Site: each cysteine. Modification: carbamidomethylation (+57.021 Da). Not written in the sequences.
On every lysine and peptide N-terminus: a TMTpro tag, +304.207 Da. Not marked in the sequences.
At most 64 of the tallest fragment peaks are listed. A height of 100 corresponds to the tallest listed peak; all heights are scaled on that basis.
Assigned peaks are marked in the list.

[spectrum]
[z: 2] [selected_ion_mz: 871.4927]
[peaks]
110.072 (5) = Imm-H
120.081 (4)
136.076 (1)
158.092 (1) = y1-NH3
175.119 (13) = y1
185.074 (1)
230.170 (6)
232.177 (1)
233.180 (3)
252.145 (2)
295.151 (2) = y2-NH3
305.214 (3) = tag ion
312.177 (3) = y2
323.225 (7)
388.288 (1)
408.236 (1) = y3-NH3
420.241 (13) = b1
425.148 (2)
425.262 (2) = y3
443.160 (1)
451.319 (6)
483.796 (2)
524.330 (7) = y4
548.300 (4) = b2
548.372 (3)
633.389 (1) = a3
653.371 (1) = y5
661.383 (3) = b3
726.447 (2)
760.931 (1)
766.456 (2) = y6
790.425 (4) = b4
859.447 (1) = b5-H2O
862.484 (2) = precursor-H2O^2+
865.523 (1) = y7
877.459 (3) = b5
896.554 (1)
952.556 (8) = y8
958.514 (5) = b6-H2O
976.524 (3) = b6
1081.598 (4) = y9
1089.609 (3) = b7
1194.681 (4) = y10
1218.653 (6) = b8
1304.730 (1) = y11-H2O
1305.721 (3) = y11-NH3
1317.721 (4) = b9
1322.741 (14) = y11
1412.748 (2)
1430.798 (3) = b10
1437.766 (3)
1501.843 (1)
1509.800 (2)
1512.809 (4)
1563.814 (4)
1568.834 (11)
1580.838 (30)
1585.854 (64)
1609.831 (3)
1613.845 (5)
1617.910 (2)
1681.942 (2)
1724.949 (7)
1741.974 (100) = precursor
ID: DQLESVLEVLHR, probability 0.99
Modifications: only the fixed ones; Bonds covered: 11 of 11; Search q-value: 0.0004; Species: Python bivittatus

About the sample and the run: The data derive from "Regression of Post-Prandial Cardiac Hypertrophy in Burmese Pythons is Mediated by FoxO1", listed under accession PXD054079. This one is from Python bivittatus. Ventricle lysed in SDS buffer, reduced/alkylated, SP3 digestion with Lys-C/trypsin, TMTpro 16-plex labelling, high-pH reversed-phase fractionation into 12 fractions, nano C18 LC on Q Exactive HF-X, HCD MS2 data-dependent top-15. Sample conditions: material: heart ventricle tissue; mixed: pooled feeding timepoints (TMT multiplex). Digestion of the proteins employed trypsin. Instrument for these spectra: Q Exactive HF-X. Multiply charged fragments may be listed at their singly charged m/z, since the data were charge-deconvoluted.